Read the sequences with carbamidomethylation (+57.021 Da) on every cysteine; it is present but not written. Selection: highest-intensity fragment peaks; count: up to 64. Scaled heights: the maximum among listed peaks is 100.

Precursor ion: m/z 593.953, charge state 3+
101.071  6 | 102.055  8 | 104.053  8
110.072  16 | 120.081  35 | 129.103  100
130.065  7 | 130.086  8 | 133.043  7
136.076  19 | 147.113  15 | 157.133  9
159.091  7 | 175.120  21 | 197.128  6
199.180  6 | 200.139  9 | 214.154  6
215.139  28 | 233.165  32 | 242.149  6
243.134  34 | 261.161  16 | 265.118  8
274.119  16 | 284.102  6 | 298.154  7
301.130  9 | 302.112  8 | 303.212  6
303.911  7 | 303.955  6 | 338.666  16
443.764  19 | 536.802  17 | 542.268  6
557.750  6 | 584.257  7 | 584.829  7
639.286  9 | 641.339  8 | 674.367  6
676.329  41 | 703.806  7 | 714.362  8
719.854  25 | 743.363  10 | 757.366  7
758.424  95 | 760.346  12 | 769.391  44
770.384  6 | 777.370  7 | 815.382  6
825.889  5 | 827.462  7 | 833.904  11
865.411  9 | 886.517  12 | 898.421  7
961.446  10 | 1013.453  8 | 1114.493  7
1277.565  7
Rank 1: LFLEYTDSSYEEKR
Confidence in the match: confident
PTMs: none
Chemical formula: C80H118N18O28
Calculated mass: 1778.8363 Da
Bonds covered: 8 of 13
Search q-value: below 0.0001
Protein match: Glutathione S-transferase Mu 7 (Gstm7, Q80W21)
Protein's organism: Mus musculus
Residues the ladder does not order: L1-F2, S8-E12
Fragment assignments:
* 102.055 = immonium E
* 120.081 = immonium F
* 136.076 = immonium Y
* 175.120 = y1
* 233.165 = a2
* 261.161 = b2
* 303.212 = y2
* 557.750 = y9++
* 639.286 = y10++
* 703.806 = y11++
* 760.346 = y12++
* 898.421 = y7
* 1013.453 = y8
* 1114.493 = y9
* 1277.565 = y10

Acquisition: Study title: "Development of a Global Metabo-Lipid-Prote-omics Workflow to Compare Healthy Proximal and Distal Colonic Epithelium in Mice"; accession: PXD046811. Species: Mus musculus. Conditions of this sample: genotype: wild type; health: healthy. Digestion enzyme: trypsin. For these measurements the instrument was Q Exactive HF-X and fragmentation was done by HCD.